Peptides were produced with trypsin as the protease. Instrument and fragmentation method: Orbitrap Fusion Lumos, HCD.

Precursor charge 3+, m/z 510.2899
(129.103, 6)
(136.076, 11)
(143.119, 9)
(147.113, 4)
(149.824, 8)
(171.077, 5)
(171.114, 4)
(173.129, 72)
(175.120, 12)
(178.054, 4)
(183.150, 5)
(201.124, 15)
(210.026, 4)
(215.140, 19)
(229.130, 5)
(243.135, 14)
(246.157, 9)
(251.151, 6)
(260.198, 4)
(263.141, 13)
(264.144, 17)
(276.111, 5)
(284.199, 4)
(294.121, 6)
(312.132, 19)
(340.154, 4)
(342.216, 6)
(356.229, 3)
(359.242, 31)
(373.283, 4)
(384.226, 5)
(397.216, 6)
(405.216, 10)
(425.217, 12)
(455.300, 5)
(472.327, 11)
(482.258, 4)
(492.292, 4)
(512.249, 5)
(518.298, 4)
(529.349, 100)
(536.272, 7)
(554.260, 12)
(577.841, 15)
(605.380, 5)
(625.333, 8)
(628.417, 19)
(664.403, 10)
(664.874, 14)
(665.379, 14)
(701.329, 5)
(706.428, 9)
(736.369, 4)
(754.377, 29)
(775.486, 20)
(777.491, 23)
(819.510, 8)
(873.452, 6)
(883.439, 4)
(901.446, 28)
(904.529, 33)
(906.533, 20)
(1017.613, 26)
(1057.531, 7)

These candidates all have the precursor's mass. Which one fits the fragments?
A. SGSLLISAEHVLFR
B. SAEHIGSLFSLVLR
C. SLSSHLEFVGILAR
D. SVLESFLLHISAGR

C
Looking at matched b and y ions, we get 1 for A, 1 for B, 17 for C and 1 for D.

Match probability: 0.99
Explained peaks: 529.35 -> y5, 173.13 -> a2, 904.53 -> y8, 359.24 -> y3, 754.38 -> b7, 901.45 -> b8, 1017.61 -> y9, 775.49 -> y7, 312.13 -> internal SSH, 628.42 -> y6, 215.14 -> internal LE-28, 577.84 -> y10^2, 201.12 -> b2, 665.38 -> y12^2 13C, 664.87 -> y12^2, 243.14 -> internal LE, 425.22 -> internal LSSH, 175.12 -> y1, 472.33 -> y4, 143.12 -> internal GI-28, 246.16 -> y2, 625.33 -> b6, 1057.53 -> b10, 873.45 -> a8, 294.12 -> internal SSH-18, 342.22 -> y3-17, 251.15 -> internal HL, 229.13 -> y2-17, 455.30 -> y4-17, 512.25 -> b5, 284.20 -> internal GIL, 883.44 -> b8-18, 736.37 -> b7-18, 171.11 -> internal GI